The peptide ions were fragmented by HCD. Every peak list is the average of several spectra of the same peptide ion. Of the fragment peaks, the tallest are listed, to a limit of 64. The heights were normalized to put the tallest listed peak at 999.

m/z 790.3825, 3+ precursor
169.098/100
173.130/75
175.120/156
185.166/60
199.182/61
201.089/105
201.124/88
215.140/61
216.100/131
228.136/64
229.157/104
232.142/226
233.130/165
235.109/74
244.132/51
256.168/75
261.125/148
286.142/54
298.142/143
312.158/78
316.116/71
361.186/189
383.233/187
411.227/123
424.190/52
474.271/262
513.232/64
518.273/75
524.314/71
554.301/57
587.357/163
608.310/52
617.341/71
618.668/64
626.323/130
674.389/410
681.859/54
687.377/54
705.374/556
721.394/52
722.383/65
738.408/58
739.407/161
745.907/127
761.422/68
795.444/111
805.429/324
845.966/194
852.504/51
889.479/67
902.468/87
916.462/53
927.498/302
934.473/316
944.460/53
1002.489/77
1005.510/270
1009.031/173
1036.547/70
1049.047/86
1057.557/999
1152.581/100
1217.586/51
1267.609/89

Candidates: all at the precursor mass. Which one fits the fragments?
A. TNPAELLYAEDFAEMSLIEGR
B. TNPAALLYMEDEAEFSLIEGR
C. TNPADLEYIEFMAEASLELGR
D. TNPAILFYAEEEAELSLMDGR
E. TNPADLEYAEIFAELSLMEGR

Answer: A
Matched b and y ions by option: 17 for A, 8 for B, 6 for C, 3 for D and 9 for E.

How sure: 99%
Annotated peaks:
- y6, 674.389
- y7, 805.429
- y8, 934.473
- y9, 1005.510
- y4, 474.271
- y2, 232.142
- y3, 361.186
- y5, 587.357
- b7, 739.407
- y1, 175.120
- internal PAE, 298.142
- b2, 216.100
- b6, 626.323
- internal PAEL, 411.227
- y10, 1152.581
- y11, 1267.609
- b8, 902.468
- internal AED, 316.116
- internal PAELL, 524.314
- b7-NH3, 722.383
- b5, 513.232
- internal PAELLY, 687.377
- y8-H2O, 916.462
- b6-H2O, 608.310
- b7-H2O, 721.394
- b11, 1217.586